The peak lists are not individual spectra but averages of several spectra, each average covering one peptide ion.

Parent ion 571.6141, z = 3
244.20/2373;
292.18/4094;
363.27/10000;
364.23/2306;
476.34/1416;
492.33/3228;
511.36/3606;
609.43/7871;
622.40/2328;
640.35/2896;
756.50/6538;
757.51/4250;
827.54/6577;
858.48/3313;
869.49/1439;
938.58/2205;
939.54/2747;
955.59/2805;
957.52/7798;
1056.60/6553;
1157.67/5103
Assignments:
244.20,y2-H2O
363.27,y3
364.23,y3 iso1
492.33,y4-H2O
609.43,y5
640.35,b6-NH3
756.50,y6
827.54,y7
869.49,b8-NH3
938.58,y8-NH3
939.54,b9-H2O
955.59,y8
957.52,b9
1056.60,y9
1157.67,y10
Assignment: FVGDHTTQAFVFTDK
Reliability: high
Formula: C79H113N19O24
Calculated monoisotopic mass: 1711.8206 Da
Explained intensity: 79%
Residues the ladder does not order: F1-H5, V11-F12, T13-K15

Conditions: The sample was prepared from Zea mays. Precursors were fragmented using HCD. Fragment tolerance: 0.5 m/z.